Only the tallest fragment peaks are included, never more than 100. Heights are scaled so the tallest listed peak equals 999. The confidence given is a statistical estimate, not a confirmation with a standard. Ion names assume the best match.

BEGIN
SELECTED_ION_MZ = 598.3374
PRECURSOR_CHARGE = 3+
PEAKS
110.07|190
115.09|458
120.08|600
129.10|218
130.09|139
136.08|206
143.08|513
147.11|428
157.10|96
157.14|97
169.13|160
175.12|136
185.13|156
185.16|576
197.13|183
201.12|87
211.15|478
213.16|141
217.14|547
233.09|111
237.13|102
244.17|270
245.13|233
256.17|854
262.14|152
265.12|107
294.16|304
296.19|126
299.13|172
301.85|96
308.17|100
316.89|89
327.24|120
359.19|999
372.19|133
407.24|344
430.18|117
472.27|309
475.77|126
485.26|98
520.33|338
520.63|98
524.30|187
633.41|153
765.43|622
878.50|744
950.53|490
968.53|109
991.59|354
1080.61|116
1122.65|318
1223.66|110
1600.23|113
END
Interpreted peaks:
147.11 y(1)
262.14 y(2)
359.19 y(3)
472.27 y(4)
765.43 y(7)
878.50 y(8)
991.59 y(9)
1122.65 y(10)
1223.66 y(11)
143.08 b(2)
256.17 b(3)
129.10 y(1)-H2O
130.09 y(1)-NH3
115.09 a(2)
157.10 int VG
185.13 int AL
185.16 int LV-CO
211.15 int LP
213.16 int LV
233.09 int TM
294.16 int GHV
308.17 int IGH
407.24 int IGHV
110.07 imm H
Possible sequences:
* AALVGGTTMIIGHVLPDK (confidence 99%)
Precursor error: -0.7 ppm
Share of listed intensity explained: 62%
Bond coverage: 11 of 17
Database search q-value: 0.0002
Protein: Dihydropyrimidinase-related protein 5 (Dpysl5, Q9JHU0)
Position in protein: 88-105
Taxon: Rattus norvegicus
Precursor neutral mass: 1791.990 Da
Residues whose order the peaks leave open: V4-T7, G12-V14

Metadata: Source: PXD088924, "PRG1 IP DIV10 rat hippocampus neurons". Organism: Rattus norvegicus. enzyme=trypsin. The mass spectrometer was Q Exactive HF-X. The software merged each recognised isotope cluster into one peak at charge 1.